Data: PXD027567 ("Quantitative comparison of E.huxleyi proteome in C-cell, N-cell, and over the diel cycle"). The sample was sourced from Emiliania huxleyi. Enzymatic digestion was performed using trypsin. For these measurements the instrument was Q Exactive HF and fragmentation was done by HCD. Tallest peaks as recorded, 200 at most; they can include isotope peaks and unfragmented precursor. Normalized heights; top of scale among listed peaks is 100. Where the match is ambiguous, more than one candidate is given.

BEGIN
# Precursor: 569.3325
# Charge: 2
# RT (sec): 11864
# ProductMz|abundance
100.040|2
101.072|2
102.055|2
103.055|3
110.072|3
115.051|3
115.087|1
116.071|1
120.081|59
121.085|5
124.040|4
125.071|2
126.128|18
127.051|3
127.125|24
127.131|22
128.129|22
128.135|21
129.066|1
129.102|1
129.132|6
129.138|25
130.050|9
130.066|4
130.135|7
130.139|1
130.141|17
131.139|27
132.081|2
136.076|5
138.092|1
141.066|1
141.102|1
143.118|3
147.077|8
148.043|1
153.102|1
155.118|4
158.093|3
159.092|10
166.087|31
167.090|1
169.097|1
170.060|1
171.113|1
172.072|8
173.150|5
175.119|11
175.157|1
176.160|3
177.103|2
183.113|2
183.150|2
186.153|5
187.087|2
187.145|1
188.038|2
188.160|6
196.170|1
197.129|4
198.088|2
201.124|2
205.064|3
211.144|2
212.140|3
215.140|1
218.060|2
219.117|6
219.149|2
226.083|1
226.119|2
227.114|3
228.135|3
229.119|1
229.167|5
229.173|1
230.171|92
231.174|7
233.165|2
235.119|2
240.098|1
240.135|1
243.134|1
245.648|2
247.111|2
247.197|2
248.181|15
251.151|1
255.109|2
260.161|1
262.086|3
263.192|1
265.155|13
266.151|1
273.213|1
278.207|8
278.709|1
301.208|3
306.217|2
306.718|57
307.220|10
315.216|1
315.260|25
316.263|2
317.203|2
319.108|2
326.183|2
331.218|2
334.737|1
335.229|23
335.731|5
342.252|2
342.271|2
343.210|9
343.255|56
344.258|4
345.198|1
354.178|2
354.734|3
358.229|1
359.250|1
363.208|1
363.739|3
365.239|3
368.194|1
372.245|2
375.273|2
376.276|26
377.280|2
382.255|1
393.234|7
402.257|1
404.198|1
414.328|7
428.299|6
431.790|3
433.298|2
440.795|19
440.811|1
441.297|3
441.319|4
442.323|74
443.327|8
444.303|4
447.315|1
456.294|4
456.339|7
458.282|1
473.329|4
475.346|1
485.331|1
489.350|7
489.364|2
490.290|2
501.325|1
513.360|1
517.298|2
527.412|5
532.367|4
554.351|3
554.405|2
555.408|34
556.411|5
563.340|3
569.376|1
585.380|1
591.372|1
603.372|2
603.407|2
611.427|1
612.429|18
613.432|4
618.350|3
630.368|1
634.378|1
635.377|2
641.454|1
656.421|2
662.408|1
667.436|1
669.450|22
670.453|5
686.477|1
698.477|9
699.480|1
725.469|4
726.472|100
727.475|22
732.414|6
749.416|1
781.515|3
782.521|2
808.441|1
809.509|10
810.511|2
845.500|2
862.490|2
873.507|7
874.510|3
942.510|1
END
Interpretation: (tmt)-IVIGGGM(ox)VF
Match confidence: 99%
Alternatives: none found
Calculated monoisotopic mass: 1136.6467 Da
Explained intensity: 64%
Bonds covered: 8 of 8
Protein: Phosphoglycerate kinase (PGK_1, R1FZ52)
Position in protein: 255-263
Organism: Emiliania huxleyi
Measured neutral mass: 1136.650 Da
Peptide ends: one end was not made by the enzyme
Residues the ladder does not order: none
Labelled peaks: 166.087 y1 | 265.155 y2 | 343.255 b1 | 442.323 b2 | 555.408 b3 | 612.429 b4 | 669.450 b5 | 726.472 b6 | 873.507 b7 | 809.509 b7-CH4SO | 315.260 a1 | 414.328 a2 | 527.412 a3 | 641.454 a5 | 698.477 a6 | 115.051 int. GG | 143.118 int. IG-CO | 171.113 int. IG | 172.072 int. GGG | 205.064 int. GM(ox) | 219.117 int. M(ox)V-CO | 228.135 int. IGG | 247.111 int. M(ox)V | 262.086 int. GGM(ox) | 319.108 int. GGGM(ox) | 120.081 imm(F) | 230.171 intact tag | 126.128 tag reporter | 127.125 tag reporter | 127.131 tag reporter | 128.129 tag reporter | 128.135 tag reporter | 129.132 tag reporter | 129.138 tag reporter | 130.135 tag reporter | 130.139 tag reporter | 130.141 tag reporter | 131.139 tag reporter | 121.085 imm(F) M+1 | 167.090 y1 M+1 | 231.174 intact tag M+1 | 316.263 a1 M+1 | 344.258 b1 M+1 | 443.327 b2 M+1 | 556.411 b3 M+1 | 613.432 b4 M+1 | 670.453 b5 M+1 | 699.480 a6 M+1 | 727.475 b6 M+1 | 810.511 b7-CH4SO M+1 | 874.510 b7 M+1